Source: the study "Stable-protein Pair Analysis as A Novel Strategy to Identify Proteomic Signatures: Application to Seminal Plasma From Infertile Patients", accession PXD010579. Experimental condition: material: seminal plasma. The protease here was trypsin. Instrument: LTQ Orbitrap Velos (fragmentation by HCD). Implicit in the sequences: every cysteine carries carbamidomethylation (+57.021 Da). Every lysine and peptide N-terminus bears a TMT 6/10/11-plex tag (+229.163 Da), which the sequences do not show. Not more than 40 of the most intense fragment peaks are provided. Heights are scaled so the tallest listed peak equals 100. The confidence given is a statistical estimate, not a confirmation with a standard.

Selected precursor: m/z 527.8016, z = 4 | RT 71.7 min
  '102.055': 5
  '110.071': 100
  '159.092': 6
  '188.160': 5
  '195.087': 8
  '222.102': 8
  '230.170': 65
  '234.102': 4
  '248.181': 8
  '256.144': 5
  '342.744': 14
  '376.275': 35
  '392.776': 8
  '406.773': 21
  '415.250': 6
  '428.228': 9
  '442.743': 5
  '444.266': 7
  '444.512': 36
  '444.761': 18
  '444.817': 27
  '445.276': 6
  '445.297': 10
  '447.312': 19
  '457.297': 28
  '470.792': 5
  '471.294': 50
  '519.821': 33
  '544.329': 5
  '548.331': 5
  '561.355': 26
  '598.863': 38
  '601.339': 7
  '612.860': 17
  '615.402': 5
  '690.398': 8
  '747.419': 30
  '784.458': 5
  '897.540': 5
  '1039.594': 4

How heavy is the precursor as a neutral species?
2107.177 Da, which is the difference m/z − 1.00728 multiplied by 4.

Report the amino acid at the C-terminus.
Lysine (K)

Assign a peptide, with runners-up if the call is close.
{"PKQEPWHGENAK": "near certain"}

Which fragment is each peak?
102.055 E immonium; 110.071 H immonium; 159.092 W immonium; 195.087 int. HG; 230.170 cleaved tag; 342.744 b2++; 376.275 y1; 406.773 b3++; 442.743 y6++; 447.312 y2; 471.294 b4++; 519.821 b5++; 544.329 y3-NH3; 561.355 y3; 612.860 b6++; 690.398 y4; 747.419 y5

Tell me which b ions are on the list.
b2, b3, b4, b5 and b6.